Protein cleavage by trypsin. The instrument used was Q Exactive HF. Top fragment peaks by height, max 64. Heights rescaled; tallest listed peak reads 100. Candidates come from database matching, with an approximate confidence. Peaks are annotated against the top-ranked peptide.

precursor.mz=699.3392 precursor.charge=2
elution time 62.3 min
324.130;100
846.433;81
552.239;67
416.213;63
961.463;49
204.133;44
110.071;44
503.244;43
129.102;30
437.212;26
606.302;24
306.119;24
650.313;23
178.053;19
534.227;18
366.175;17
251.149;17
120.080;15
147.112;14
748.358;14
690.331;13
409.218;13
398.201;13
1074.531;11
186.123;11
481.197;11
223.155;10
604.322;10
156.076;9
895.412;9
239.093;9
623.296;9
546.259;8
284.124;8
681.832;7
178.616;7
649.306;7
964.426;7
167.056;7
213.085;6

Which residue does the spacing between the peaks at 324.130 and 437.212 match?
For a gap of 113.082, the match is leucine or isoleucine (L/I), with residue mass 113.084.

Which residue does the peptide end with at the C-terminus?
Lysine [K].

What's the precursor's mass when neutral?
Result 1396.664 Da; calc: (m/z − 1.00728) × 2.

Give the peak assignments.
110.071 -> immonium H, 120.080 -> immonium F, 129.102 -> y(1)-H2O, 147.112 -> y(1), 186.123 -> y(2)-H2O, 204.133 -> y(2), 213.085 -> DP internal, 223.155 -> HL-CO internal, 251.149 -> HL internal, 306.119 -> b(3)-H2O, 324.130 -> b(3), 366.175 -> DHL internal, 398.201 -> y(4)-H2O, 409.218 -> a(4), 416.213 -> y(4), 437.212 -> b(4), 503.244 -> y(5), 534.227 -> b(5)-H2O, 552.239 -> b(5), 606.302 -> y(11)++, 650.313 -> y(6), 690.331 -> prec-H2O++, 748.358 -> b(7), 846.433 -> y(8), 961.463 -> y(9)

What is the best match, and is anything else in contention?
ADHLDPVFSPDGK (almost certain, 99%)